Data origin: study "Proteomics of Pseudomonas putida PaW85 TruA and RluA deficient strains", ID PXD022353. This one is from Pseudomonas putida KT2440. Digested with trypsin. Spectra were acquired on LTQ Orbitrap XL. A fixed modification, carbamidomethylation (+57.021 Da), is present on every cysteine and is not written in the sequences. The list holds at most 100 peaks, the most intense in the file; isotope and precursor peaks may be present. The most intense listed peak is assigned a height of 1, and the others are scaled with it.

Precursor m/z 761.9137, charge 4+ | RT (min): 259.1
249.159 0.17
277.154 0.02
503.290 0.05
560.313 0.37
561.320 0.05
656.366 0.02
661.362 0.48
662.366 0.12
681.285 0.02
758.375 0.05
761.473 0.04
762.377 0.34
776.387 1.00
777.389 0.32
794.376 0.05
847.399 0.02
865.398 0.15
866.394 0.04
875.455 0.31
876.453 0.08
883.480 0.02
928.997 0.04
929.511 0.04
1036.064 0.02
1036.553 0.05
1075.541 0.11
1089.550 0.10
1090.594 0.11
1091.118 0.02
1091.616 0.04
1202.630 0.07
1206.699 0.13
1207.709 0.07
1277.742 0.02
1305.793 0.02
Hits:
- LYGSMELAPLINLADKIIDVVDTGNTLR (confidence 0.99)
Formula: C135H226N34O43S | Calculated monoisotopic mass: 3043.6264 Da | Precursor mass error: -0.2 ppm | Share of listed intensity explained: 82% | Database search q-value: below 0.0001 | Organism: Pseudomonas putida | Measured neutral mass: 3043.626 Da | Residues whose order the peaks leave open: L1-Y2, G3-E6, P9-L10, N12-I17, N25-R28
Annotation: 776.387 y7, 661.362 y6, 560.313 y5, 777.389 y7 13C, 875.455 y8, 249.159 a2, 865.398 b8, 662.366 y6 13C, 1075.541 b10, 1090.594 y20^2, 1089.550 y10, 876.453 y8 13C, 1202.630 y11, 758.375 y7-H2O, 561.320 y5 13C, 794.376 b7, 503.290 y4, 866.394 b8 13C, 928.997 y17^2, 1036.064 b19^2, 681.285 b6, 847.399 b8-H2O, 277.154 b2